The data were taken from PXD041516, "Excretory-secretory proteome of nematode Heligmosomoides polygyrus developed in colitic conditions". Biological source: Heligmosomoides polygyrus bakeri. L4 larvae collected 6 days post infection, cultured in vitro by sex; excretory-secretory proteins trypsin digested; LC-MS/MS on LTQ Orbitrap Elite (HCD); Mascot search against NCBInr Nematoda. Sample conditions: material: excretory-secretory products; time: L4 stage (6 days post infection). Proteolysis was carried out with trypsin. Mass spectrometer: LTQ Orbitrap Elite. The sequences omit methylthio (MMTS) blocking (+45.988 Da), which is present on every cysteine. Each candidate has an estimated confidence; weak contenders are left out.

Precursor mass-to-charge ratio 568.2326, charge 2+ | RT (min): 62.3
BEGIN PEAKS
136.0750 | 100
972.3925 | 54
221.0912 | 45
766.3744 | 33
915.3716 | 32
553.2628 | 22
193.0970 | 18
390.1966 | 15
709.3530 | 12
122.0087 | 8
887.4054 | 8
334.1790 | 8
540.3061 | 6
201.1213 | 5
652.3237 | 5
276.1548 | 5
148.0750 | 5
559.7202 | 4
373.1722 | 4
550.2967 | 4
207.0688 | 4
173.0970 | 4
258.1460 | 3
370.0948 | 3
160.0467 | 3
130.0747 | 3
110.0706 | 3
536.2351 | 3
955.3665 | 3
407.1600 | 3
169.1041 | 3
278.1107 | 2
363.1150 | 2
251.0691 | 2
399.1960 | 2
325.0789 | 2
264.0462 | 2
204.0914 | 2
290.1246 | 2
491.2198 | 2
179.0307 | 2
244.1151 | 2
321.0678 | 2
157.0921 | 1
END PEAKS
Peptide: YGCGGVYNEK (prob. 99%)
Monoisotopic mass: 1134.4474 Da; Precursor mass error: +2.8 ppm; Intensity explained: 82%; Bond coverage: 8 of 9; Taxon: Heligmosomoides polygyrus; Precursor neutral mass: 1134.451 Da
Annotated peaks:
| m/z | ion |
|---|---|
| 136.08 | Imm-Y |
| 972.39 | y9 |
| 221.09 | b2 |
| 766.37 | y7 |
| 915.37 | y8 |
| 553.26 | y4 |
| 193.10 | a2 |
| 390.20 | y3 |
| 709.35 | y6 |
| 652.32 | y5 |
| 276.15 | y2 |
| 559.72 | precursor-NH3²⁺ |
| 373.17 | y3-NH3 |
| 258.15 | y2-H2O |
| 370.09 | b3 |
| 536.24 | y4-NH3 |
| 955.37 | y9-NH3 |
| 407.16 | YNE internal |
| 363.12 | CGGV internal |
| 264.05 | GCG internal |
| 321.07 | GCGG internal |